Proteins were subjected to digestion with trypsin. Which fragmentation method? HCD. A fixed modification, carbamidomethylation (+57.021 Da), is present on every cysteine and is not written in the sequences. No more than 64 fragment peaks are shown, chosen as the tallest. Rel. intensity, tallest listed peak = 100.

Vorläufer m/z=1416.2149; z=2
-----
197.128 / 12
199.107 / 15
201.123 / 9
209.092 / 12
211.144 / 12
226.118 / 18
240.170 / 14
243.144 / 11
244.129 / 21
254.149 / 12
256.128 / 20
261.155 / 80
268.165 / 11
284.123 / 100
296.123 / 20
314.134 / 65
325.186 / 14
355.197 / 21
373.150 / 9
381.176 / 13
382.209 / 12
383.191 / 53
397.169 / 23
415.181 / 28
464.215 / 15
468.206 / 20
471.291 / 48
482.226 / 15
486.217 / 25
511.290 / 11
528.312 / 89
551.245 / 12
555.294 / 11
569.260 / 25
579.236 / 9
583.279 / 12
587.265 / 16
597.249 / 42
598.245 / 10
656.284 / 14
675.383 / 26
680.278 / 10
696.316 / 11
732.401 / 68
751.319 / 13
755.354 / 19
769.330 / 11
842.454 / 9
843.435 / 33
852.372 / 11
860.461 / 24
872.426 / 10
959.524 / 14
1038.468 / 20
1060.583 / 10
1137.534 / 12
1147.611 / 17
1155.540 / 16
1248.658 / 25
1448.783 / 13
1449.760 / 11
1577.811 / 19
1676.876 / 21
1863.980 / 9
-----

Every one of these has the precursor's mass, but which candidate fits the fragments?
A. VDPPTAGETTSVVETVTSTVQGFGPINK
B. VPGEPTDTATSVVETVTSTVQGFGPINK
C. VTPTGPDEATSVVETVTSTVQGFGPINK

VPGEPTDTATSVVETVTSTVQGFGPINK, listed as B. A count of matched b and y ions gives 14 for A, 18 for B and 15 for C.

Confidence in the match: almost certain
Peak annotations: 284.123 -> internal-PGE; 528.312 -> y5; 261.155 -> y2; 732.401 -> y7; 314.134 -> internal-PTD; 383.191 -> b4; 471.291 -> y4; 597.249 -> internal-PGEPTD; 843.435 -> y8-NH3; 415.181 -> internal-PTDT; 675.383 -> y6; 486.217 -> internal-PTDTA; 1248.658 -> y12; 860.461 -> y8; 244.129 -> y2-NH3; 1676.876 -> y16; 355.197 -> a4; 1038.468 -> b11-H2O; 296.123 -> internal-PTD-H2O; 1577.811 -> y15; 1147.611 -> y11; 1155.540 -> b12; 587.265 -> internal-PTDTAT; 482.226 -> internal-PGEPT; 199.107 -> internal-PT; 959.524 -> y9; 325.186 -> internal-PIN; 381.176 -> internal-PGEP; 1448.783 -> y14; 197.128 -> b2; 211.144 -> internal-PI; 382.209 -> internal-GPIN; 1137.534 -> b12-H2O; 254.149 -> b3; 696.316 -> b7; 511.290 -> y5-NH3; 268.165 -> internal-GPI; 243.144 -> y2-H2O; 1060.583 -> y10; 201.123 -> internal-TV